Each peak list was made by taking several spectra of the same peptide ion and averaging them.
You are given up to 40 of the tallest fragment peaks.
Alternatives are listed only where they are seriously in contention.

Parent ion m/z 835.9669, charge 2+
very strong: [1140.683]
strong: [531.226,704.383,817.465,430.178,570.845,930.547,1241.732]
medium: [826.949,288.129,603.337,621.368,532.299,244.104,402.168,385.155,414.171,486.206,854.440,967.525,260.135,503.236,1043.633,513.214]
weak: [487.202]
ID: GWWTPLLLTAGVASAK, 99%
Formula: C80H123N19O20
Explained intensity: 91%
Order taken from the database: G1-W2, G11-K16
Assignments:
244.104	b2
260.135	internal WT-CO
288.129	internal WT
430.178	b3
503.236	a4
513.214	b4-H2O
531.226	b4
532.299	y6
570.845	y12^2
603.337	y7
621.368	y13^2
704.383	y8
817.465	y9
826.949	p-H2O^2
854.440	b7
930.547	y10
967.525	b8
1043.633	y11
1140.683	y12
1241.732	y13

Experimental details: The sample was taken from Zea mays. Fragmentation: CID.